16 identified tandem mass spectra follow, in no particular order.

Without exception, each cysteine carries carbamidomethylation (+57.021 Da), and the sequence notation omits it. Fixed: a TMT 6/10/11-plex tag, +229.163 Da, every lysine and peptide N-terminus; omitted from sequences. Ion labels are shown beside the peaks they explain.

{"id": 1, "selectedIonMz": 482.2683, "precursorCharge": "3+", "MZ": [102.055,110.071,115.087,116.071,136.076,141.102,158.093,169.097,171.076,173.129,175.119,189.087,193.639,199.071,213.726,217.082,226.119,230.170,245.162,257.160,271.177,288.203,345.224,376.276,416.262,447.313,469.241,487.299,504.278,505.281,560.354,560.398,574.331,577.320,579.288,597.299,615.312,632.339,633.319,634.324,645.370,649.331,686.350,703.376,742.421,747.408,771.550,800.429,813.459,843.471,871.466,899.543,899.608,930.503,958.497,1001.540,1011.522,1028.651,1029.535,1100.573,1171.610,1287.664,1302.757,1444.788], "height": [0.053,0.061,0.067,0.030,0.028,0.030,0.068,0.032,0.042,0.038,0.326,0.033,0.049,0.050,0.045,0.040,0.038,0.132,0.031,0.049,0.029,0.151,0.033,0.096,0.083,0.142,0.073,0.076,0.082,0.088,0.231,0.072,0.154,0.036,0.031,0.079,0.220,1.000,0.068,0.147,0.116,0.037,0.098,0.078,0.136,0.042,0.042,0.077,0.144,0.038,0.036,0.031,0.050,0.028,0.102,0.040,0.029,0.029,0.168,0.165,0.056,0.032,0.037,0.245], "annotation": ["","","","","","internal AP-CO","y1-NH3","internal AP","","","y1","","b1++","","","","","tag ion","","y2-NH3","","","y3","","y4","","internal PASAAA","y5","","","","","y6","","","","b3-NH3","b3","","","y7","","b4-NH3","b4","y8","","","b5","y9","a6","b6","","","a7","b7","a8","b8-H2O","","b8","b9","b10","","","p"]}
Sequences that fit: {"RMDAPASAAAVR": 0.99}

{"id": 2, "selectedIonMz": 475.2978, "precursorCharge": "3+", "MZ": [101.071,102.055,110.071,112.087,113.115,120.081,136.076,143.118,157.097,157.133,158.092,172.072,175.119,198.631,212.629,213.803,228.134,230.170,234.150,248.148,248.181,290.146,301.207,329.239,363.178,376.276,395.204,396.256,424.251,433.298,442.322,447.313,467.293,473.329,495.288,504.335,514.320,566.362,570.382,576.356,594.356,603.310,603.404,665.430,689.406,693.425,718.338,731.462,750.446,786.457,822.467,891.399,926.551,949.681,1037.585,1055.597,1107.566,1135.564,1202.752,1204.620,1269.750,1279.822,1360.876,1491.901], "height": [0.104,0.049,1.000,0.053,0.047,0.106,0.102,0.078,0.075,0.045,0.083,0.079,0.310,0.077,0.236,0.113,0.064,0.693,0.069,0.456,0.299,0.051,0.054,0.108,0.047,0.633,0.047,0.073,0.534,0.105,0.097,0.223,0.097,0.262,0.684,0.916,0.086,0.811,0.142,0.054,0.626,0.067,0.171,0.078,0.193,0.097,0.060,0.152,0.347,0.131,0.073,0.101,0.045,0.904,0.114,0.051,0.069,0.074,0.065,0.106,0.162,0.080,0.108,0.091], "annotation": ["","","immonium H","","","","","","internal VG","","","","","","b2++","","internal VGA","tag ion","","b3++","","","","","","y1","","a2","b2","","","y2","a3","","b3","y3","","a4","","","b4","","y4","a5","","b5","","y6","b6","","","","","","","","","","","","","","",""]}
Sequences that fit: {"GHAVVGAVGAK": 0.99}

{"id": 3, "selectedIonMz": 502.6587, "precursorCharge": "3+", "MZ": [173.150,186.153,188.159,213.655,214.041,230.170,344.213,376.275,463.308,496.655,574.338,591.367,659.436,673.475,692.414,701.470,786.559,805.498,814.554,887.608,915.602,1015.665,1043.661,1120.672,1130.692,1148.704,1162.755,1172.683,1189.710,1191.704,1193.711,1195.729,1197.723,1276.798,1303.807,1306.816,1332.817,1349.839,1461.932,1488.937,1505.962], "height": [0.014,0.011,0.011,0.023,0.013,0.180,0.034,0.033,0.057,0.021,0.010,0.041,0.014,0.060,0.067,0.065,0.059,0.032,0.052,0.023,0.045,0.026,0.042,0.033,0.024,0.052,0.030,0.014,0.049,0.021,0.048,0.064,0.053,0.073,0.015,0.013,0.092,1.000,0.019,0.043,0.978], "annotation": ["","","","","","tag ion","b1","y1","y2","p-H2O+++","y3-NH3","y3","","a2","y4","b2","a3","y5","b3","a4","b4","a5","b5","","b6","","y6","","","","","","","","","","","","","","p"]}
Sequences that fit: {"NKLTQSK": 0.99}

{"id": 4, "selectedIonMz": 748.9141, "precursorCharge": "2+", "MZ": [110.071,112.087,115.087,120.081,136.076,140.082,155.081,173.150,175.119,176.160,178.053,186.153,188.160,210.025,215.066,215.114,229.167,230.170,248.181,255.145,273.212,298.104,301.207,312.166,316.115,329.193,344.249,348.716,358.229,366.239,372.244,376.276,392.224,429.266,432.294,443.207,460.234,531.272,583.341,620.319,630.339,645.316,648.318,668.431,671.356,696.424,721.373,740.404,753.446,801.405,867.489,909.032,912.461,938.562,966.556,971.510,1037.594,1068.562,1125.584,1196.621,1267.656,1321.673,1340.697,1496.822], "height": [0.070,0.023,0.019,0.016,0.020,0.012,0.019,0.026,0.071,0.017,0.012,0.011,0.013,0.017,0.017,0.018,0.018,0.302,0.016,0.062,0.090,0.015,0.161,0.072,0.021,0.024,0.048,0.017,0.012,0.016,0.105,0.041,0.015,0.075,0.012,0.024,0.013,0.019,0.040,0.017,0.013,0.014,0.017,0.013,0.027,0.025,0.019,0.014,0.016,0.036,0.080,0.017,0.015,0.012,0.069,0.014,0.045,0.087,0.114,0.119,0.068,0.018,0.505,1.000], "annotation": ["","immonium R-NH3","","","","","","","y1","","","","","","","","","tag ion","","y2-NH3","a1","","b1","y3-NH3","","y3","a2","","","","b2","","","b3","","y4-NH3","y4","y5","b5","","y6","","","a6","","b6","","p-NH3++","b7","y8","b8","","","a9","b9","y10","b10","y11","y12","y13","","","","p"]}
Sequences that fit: {"AAGPGLGNVAMGPR": 0.99}

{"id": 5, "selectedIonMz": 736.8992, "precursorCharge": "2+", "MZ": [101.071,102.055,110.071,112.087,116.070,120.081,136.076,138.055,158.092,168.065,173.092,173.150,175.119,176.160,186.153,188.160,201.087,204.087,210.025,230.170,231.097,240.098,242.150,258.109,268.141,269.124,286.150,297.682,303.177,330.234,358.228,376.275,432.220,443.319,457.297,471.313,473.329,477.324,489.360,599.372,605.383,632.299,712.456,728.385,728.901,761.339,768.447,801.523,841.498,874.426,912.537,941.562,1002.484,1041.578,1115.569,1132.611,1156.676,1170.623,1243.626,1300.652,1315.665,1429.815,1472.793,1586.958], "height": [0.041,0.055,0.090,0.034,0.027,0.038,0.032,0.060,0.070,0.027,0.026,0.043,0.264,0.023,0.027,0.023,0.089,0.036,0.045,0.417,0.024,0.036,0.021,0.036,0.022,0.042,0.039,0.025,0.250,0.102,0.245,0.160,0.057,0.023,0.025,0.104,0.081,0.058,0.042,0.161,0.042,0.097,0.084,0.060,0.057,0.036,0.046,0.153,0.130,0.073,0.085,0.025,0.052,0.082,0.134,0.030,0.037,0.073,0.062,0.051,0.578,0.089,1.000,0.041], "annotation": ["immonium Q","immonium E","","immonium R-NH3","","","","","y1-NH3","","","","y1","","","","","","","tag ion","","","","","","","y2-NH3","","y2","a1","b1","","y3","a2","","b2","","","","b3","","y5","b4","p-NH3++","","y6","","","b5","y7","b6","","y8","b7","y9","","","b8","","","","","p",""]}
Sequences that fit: {"QLQLEAEEQR": 0.99}

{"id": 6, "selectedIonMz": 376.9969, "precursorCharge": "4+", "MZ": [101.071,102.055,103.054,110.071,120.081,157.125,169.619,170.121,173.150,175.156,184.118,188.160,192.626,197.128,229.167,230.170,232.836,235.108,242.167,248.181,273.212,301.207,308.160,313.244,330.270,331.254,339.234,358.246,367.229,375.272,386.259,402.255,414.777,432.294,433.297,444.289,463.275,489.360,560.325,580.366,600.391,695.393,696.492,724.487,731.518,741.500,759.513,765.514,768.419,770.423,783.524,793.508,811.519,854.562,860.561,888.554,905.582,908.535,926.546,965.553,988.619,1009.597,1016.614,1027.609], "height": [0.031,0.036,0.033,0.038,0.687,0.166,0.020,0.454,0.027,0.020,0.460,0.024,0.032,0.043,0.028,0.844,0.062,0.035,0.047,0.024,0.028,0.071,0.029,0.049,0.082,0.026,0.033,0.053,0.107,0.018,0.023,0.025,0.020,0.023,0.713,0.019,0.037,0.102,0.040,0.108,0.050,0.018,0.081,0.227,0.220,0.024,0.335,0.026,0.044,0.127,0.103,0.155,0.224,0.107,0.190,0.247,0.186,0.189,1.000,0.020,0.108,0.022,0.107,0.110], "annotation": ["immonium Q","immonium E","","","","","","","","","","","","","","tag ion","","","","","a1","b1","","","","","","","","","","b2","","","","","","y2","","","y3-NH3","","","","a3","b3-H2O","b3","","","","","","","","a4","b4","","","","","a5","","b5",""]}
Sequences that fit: {"ATKEQLK": 0.90}

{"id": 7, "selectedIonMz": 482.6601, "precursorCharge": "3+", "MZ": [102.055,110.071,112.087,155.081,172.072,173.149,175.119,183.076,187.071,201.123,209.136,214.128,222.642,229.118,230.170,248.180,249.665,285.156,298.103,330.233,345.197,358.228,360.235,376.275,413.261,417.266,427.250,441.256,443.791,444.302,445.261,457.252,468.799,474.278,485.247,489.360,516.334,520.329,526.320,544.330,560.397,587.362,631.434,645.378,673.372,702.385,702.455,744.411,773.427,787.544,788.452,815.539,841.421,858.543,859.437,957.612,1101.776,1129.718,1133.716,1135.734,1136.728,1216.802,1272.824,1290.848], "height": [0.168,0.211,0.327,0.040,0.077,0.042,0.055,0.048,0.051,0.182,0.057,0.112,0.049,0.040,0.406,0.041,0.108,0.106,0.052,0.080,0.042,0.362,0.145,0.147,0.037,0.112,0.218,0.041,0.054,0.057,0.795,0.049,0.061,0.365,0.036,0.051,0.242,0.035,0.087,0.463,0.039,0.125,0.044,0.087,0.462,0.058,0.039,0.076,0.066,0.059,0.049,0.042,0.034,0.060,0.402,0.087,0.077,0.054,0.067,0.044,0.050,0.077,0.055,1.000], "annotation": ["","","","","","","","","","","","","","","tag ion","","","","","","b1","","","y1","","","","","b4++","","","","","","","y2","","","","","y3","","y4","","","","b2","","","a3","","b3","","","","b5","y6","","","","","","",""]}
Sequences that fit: {"DKLAAIK": 0.90}

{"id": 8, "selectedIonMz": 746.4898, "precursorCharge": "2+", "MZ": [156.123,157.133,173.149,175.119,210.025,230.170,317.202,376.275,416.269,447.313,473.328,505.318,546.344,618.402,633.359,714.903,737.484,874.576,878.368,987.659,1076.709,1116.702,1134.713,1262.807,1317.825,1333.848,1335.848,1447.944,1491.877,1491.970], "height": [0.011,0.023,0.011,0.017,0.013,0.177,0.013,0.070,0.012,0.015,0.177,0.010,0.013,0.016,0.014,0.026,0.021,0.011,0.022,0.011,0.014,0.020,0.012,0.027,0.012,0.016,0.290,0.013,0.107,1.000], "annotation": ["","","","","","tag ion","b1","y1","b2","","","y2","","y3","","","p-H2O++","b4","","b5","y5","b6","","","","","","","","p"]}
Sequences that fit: {"SVTKLEK": 0.90}

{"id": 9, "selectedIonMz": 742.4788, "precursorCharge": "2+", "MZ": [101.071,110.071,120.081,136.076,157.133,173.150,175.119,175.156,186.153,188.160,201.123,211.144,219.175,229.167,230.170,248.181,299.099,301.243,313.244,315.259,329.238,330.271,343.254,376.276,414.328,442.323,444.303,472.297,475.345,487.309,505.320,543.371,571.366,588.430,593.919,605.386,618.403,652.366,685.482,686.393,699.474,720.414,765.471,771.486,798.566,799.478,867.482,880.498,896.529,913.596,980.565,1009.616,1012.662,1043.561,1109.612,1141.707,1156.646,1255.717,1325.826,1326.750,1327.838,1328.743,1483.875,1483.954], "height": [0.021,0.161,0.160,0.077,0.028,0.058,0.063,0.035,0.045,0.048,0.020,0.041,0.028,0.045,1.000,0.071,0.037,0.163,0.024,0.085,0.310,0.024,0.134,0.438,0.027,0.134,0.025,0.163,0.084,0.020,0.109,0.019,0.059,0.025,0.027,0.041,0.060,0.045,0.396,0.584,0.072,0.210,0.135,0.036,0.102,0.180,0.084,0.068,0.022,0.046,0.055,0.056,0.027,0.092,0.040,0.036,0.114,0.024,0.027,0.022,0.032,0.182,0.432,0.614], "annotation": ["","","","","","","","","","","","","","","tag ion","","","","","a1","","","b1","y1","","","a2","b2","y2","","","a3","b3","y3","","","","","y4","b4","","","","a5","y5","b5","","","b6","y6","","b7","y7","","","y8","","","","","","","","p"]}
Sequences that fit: {"LEVDIPLVK": 0.99}

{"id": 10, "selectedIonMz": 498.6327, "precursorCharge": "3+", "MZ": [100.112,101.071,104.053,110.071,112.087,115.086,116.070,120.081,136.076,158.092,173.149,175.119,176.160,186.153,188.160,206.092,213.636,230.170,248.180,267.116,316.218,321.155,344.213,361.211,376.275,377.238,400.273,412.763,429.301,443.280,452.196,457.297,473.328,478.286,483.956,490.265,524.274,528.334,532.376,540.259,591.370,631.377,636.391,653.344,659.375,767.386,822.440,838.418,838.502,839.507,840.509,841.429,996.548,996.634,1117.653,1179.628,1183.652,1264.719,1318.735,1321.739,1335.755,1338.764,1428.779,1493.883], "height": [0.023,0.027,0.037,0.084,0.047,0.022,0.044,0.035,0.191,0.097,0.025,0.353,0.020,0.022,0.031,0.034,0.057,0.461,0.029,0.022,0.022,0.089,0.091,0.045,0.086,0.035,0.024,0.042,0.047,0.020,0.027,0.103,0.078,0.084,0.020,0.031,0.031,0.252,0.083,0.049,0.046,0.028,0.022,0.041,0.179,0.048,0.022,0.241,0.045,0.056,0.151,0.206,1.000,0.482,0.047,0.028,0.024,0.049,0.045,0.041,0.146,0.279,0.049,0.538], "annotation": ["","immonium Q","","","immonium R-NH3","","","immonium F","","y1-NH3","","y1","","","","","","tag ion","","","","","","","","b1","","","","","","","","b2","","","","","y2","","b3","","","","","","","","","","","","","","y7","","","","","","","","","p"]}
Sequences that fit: {"FTIQNEKR": 0.90}

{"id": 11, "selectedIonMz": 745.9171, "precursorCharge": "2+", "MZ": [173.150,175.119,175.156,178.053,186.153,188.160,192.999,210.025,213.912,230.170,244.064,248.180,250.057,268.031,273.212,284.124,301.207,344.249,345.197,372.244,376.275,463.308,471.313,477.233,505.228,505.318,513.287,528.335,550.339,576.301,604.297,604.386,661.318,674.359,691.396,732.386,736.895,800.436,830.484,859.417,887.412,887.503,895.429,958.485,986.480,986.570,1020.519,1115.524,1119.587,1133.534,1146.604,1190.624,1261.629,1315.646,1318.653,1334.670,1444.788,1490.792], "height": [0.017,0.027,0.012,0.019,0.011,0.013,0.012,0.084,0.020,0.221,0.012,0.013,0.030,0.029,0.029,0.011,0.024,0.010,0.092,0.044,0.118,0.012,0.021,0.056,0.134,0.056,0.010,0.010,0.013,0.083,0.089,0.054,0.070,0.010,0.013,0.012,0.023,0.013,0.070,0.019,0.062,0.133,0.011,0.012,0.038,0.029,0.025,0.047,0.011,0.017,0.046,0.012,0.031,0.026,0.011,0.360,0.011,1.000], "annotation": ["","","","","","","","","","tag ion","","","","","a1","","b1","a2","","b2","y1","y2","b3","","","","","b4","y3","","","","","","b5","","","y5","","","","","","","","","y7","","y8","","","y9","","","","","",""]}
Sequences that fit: {"AAVGYSYSSK": 0.90}

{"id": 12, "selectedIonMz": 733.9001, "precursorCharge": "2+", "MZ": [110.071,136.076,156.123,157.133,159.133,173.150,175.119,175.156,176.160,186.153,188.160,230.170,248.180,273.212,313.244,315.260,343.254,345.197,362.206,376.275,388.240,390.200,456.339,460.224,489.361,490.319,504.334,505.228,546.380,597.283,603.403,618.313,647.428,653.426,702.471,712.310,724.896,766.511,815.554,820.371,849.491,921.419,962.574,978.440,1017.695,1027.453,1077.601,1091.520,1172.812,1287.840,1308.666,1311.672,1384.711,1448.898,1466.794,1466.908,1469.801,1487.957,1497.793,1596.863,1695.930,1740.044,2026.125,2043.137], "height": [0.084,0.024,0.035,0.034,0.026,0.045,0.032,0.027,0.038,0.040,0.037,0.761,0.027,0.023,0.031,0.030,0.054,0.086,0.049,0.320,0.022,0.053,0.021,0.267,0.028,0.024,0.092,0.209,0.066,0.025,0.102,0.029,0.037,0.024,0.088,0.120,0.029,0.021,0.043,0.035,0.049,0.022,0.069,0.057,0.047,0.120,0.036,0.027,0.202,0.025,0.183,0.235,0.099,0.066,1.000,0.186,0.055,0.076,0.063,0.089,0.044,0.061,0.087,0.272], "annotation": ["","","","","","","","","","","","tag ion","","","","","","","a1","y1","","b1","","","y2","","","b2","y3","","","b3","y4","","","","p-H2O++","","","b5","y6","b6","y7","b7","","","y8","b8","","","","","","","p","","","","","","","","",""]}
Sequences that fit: {"CDLDSTGLK": 0.99}

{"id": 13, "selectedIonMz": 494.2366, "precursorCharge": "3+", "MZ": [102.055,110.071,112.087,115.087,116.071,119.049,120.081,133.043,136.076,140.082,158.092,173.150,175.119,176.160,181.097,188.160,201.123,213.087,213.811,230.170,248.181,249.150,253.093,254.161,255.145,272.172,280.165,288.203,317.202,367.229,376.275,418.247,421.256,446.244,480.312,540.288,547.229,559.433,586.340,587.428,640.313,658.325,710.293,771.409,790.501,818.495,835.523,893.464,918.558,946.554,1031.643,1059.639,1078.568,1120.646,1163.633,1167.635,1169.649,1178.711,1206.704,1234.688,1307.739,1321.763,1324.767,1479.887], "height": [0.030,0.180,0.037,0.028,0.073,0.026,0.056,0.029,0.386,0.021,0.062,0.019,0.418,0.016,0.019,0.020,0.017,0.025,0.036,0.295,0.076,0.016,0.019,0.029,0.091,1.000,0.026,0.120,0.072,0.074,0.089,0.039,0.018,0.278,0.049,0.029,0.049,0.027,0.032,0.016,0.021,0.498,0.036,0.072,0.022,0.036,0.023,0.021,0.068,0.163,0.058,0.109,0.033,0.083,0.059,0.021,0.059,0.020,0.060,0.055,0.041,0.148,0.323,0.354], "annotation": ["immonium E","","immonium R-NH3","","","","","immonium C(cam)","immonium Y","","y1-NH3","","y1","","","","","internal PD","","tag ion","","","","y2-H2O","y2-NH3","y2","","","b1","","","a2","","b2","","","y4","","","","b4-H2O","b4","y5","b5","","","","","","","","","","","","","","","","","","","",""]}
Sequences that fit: {"SEPDLYCDPR": 0.99}

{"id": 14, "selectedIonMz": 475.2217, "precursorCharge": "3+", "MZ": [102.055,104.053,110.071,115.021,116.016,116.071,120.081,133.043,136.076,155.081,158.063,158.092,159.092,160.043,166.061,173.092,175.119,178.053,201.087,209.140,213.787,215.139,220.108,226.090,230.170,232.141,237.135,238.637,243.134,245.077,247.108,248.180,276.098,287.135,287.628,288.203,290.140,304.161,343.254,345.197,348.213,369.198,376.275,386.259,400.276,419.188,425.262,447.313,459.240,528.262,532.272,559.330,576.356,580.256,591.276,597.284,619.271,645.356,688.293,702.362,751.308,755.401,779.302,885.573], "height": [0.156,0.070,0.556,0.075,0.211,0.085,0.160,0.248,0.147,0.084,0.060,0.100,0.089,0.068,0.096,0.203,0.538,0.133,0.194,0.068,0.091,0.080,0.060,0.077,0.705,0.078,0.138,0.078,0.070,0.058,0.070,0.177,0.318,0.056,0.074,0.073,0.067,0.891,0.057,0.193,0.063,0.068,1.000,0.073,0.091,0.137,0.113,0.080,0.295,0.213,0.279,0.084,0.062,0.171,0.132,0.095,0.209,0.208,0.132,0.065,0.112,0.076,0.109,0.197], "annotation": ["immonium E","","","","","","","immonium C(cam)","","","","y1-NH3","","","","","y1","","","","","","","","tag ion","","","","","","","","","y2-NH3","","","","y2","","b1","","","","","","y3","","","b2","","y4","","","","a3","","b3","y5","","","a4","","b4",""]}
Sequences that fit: {"DNCCILDER": 0.99}

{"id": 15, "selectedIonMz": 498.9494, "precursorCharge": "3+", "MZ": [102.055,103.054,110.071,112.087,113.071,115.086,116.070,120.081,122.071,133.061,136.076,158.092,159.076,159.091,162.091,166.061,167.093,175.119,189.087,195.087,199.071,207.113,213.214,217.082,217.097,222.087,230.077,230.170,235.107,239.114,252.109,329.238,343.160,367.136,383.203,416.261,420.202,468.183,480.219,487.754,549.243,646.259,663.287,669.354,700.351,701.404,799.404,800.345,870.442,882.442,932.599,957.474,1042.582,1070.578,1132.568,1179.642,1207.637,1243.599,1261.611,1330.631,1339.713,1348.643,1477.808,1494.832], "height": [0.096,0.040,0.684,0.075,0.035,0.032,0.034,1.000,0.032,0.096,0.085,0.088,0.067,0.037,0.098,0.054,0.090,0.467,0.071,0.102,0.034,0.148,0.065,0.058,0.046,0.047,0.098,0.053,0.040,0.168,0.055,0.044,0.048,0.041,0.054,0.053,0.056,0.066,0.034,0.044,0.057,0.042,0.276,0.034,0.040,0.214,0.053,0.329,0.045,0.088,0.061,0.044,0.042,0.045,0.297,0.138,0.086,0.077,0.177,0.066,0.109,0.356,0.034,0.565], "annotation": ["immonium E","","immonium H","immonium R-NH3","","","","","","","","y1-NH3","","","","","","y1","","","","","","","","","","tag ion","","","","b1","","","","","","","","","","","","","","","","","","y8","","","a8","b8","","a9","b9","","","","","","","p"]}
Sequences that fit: {"VQRPGESSHLR": 0.98}

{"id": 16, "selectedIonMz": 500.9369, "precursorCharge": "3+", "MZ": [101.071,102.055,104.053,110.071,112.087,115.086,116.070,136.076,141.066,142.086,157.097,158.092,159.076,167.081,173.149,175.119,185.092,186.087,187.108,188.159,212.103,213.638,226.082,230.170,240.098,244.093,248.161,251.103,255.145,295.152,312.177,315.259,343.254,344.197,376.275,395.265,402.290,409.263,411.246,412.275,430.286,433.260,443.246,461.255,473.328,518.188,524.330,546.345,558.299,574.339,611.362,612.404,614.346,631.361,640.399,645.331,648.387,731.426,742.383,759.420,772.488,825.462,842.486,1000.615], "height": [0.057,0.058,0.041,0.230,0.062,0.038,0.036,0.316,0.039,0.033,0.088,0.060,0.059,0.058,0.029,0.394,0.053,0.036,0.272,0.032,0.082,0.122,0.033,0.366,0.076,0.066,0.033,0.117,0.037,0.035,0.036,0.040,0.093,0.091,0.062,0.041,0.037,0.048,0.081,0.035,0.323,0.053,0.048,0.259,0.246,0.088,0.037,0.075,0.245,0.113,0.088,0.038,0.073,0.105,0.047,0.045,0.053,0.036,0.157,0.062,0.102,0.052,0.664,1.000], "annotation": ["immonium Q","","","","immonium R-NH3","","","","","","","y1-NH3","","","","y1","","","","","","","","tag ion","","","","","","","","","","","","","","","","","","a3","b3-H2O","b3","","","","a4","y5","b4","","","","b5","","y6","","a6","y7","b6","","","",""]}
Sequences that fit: {"SGSLGQPSPSAQR": 0.99}

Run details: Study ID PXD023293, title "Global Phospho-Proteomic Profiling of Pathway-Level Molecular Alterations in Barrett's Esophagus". The sample is from Homo sapiens. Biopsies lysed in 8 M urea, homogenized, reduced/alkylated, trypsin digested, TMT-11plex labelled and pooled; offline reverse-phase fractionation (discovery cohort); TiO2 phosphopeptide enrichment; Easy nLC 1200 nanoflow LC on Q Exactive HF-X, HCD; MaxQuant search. Protease: trypsin. The mass spectrometer used for acquisition was Q Exactive HF-X. Multiply charged fragments may be listed at their singly charged m/z, since the data were charge-deconvoluted.